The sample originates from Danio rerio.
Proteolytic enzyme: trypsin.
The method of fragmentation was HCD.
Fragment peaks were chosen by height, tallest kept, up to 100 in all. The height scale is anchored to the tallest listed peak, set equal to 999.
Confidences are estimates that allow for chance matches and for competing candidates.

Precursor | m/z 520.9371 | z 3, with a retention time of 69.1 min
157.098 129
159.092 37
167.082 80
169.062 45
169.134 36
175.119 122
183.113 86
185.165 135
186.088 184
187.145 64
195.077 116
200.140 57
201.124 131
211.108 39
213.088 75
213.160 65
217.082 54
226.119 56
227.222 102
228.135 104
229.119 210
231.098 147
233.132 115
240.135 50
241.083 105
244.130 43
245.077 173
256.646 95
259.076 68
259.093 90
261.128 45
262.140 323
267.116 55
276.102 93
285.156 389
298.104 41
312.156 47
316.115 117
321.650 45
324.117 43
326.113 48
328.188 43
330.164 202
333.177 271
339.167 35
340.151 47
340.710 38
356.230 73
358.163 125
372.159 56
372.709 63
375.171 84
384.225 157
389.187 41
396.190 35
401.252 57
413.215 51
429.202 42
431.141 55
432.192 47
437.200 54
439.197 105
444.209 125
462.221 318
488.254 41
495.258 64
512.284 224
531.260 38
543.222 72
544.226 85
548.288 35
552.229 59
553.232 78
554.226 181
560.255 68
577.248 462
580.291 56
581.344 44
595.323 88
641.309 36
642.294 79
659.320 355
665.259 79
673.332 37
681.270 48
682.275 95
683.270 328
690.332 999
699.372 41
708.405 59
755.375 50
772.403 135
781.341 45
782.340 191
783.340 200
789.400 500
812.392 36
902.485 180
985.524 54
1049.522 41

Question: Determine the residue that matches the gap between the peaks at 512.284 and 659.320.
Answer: Gap of 147.036 observed, consistent with residue mass 147.035 for methionine (M) with oxidation.

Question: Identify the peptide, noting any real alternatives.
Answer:
* VGQVQM[+15.9949]IVLDEADK [99%]

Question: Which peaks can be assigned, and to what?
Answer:
m/z 157.098: b2
m/z 185.165: internal IV-CO
m/z 186.088: internal GQ
m/z 200.140: internal QV-CO
m/z 201.124: internal LD-CO
m/z 213.160: internal IV
m/z 217.082: internal DE-CO
m/z 228.135: internal QV
m/z 229.119: internal LD
m/z 233.132: internal M[+15.9949]I-CO
m/z 244.130: y2-H2O
m/z 245.077: internal DE
m/z 261.128: internal M[+15.9949]I
m/z 262.140: y2
m/z 276.102: internal QM[+15.9949]
m/z 285.156: b3
m/z 298.104: internal DEA-H2O
m/z 316.115: internal DEA
m/z 328.188: internal VLD
m/z 333.177: y3
m/z 340.151: internal LDE-H2O
m/z 356.230: a4
m/z 358.163: internal LDE
m/z 375.171: internal VQM[+15.9949]
m/z 384.225: b4
m/z 389.187: internal QM[+15.9949]I
m/z 413.215: internal GQVQ
m/z 429.202: internal LDEA
m/z 431.141: internal DEAD
m/z 444.209: y4-H2O
m/z 462.221: y4
m/z 488.254: internal VQM[+15.9949]I
m/z 495.258: b5-NH3
m/z 512.284: b5
m/z 577.248: y5
m/z 580.291: y10-H2O^2
m/z 595.323: b6-CH4SO
m/z 641.309: b6-H2O
m/z 642.294: b6-NH3
m/z 659.320: b6
m/z 690.332: y6
m/z 708.405: b7-CH4SO
m/z 755.375: b7-NH3
m/z 772.403: b7
m/z 789.400: y7
m/z 902.485: y8
m/z 985.524: y9-CH4SO
m/z 1049.522: y9

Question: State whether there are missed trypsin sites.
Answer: Count: 0.

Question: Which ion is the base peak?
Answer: The peak at m/z 690.332 is y6: the last 6 residues (LDEADK), charge 1+.

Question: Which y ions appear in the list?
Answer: y2, y3, y4, y5, y6, y7, y8 and y9.

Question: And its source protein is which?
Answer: Probable ATP-dependent RNA helicase DDX6 (ddx6, A0AC58HUN9), residues 238 to 251.